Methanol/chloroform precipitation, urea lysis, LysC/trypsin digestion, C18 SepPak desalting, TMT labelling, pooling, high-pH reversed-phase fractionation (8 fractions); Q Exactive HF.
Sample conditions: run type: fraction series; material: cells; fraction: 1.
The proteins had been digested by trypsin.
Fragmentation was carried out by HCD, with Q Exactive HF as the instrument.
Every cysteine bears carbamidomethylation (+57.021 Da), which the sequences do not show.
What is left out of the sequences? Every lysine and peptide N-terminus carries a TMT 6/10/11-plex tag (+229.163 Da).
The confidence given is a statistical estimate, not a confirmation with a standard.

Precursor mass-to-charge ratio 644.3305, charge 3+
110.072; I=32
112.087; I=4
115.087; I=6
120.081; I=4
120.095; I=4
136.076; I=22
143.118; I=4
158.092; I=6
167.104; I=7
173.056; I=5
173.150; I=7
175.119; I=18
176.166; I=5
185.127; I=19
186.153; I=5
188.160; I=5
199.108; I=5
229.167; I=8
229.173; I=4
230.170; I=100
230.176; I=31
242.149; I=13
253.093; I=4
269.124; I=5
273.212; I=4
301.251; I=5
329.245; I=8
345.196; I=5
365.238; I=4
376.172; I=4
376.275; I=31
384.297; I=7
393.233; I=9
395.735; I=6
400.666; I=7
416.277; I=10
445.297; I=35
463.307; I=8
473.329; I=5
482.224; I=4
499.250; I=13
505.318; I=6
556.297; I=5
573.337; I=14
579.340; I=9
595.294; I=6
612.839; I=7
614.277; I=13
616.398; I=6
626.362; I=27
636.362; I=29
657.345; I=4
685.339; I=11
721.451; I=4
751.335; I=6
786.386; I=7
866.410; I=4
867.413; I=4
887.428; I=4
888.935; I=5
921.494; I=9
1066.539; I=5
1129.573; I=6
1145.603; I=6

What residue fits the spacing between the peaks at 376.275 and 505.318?
The residue mass of glutamate (E) is 129.043, which matches the gap of 129.043.

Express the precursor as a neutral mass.
First m/z − 1.00728, then × 3: 1929.970 Da.

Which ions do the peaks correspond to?
y1+ +K = 376.28; y2+ +E = 505.32; y4++ +ER = 395.74; y7+ +PEE = 1145.60; b1+ +Y = 393.23; b2+ +Y = 556.30; b3+ +E = 685.34; b4+ +T = 786.39; a1+ = 365.24; a3+ = 657.35; imm(R-NH3) = 112.09; imm(Y) = 136.08; tag ion = 230.17

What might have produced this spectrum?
{"YYETPEEEREK": "firm"}